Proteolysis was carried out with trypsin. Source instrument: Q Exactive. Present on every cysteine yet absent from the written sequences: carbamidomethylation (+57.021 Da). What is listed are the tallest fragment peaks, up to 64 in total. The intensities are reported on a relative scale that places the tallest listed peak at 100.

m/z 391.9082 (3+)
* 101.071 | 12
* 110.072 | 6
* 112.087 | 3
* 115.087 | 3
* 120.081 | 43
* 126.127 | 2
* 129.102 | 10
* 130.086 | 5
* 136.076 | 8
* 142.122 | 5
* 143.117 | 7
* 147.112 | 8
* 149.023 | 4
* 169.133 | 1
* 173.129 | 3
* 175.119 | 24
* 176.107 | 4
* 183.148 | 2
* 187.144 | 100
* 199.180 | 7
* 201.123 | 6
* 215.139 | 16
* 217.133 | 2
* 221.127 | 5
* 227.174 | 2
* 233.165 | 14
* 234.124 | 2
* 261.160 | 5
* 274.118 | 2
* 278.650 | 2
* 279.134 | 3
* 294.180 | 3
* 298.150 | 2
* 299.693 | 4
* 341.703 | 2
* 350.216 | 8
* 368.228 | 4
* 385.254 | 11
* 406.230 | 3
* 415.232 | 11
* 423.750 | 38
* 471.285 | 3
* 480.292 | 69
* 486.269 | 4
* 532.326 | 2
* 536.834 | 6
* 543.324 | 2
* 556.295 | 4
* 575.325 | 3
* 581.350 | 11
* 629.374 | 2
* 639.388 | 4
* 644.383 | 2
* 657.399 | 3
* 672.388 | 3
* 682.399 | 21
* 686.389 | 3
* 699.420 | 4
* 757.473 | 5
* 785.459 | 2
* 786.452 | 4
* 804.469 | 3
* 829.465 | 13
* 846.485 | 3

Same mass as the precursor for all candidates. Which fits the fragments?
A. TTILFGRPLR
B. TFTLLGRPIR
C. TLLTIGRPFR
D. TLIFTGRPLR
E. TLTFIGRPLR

Answer: D, TLIFTGRPLR.

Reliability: almost certain, 99%
Ions assigned:
175.119 y1
385.254 y3
299.693 y5^2
699.420 y6
350.216 y6^2
846.485 y7
423.750 y7^2
480.292 y8^2
536.834 y9^2
215.139 b2
368.228 y3-NH3
581.350 y5-NH3
682.399 y6-NH3
341.703 y6-NH3^2
829.465 y7-NH3
415.232 y7-NH3^2
471.285 y8-H2O^2
187.144 a2
199.180 internal LI-CO
227.174 internal LI
233.165 internal IF-CO
261.160 internal IF
112.087 imm(R-NH3)
120.081 imm(F)